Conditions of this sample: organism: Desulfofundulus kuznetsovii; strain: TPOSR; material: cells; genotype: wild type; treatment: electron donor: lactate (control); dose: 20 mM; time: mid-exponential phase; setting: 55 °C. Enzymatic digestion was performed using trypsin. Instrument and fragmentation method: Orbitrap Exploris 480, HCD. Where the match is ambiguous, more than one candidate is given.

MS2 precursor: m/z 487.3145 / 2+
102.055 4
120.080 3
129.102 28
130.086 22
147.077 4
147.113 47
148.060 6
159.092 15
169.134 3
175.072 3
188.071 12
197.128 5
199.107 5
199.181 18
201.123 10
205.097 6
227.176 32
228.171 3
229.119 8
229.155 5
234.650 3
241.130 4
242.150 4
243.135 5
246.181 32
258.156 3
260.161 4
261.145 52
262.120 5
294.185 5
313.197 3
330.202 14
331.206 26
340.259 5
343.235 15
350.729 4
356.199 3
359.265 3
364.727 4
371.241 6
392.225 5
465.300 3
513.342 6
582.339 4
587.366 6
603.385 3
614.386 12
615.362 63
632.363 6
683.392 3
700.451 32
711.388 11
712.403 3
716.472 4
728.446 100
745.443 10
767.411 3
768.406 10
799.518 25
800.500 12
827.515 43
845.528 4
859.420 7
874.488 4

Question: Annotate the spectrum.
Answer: 147.11: y1 +K, 246.18: y2 +V, 359.27: y3 +I, 603.39: y5 +PF, 716.47: y6 +L, 258.16: b2 +TR, 371.24: b3 +L, 234.65: b4++ +P, 615.36: b5 +F, 728.45: b6 +I, 364.73: b6++, 827.52: b7 +V, 129.10: y1-H2O, 130.09: y1-NH3, 228.17: y2-H2O, 229.16: y2-NH3, 241.13: b2-NH3, 587.37: a5, 700.45: a6, 799.52: a7, 120.08: imm F

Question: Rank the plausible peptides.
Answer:
- TRLPFIVK 99%